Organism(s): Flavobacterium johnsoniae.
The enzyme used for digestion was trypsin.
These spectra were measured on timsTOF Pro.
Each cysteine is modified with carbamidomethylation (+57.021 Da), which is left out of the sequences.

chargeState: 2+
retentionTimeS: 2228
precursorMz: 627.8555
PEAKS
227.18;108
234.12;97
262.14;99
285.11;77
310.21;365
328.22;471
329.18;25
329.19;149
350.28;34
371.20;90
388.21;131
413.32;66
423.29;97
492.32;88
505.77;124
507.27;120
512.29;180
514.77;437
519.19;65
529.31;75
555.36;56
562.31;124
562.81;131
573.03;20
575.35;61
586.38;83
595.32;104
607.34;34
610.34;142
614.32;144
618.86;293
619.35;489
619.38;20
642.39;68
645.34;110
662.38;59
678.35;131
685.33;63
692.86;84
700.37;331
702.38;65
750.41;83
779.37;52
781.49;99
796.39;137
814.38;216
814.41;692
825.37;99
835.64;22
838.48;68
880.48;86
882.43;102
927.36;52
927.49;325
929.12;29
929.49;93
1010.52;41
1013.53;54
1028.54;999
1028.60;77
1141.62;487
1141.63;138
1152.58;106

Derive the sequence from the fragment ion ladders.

Precursor m/z = 627.8555, charge = 2+, neutral mass = 1253.696 Da.

Take water plus a proton (19.018) as the start and read the y series from the C-terminus:
y2 262.14: +243.12 = a gap, perhaps D + K, or R + S
y4 512.29: +250.15 = a gap, perhaps H + L/I
y6 700.37: +188.08 = a gap, perhaps G + M, or S + T
y7 814.41: +114.04 = N
y8 927.49: +113.08 = L/I
y9 1028.54: +101.05 = T
y10 1141.62: +113.08 = L/I
Difference between MH+ and the last y ion: 113.08 = L/I

b ladder, starting at 1.007 for a proton, read from the N-terminus:
b2 227.18: +226.17 = a gap consistent with L/I + L/I
b3 328.22: +101.04 = T
b5 555.36: +227.14 = a gap, perhaps A + R, or L/I + N, or Q + V
b6 642.39: +87.03 = S

Joining the ladders at b 642.39 and y 512.29: 101.03 = T

What the steps support is LLTLNST<gap 250.15><gap 243.12>; they leave the rest open. Leu and Ile weigh the same, so both are written L.

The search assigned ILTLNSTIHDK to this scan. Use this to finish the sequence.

- IH: calculated 250.143, observed 250.15
- DK: calculated 243.122, observed 243.12
The peptide's calculated mass is 1253.698 Da.

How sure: very strong, 99%
Explained peaks: y2 = 262.14, y4 = 512.29, y6 = 700.37, y7 = 814.41, y8 = 927.49, y9 = 1028.54, y9²⁺ = 514.77, y10 = 1141.62, b2 = 227.18, b3 = 328.22, b5 = 555.36, b6 = 642.39, y5-H2O = 595.32, y7-H2O = 796.39, y9-H2O = 1010.52, y9-H2O²⁺ = 505.77, y10-H2O²⁺ = 562.31, y10-NH3²⁺ = 562.81, b3-H2O = 310.21, b4-H2O = 423.29, precursor-H2O²⁺ = 618.86, precursor-NH3²⁺ = 619.35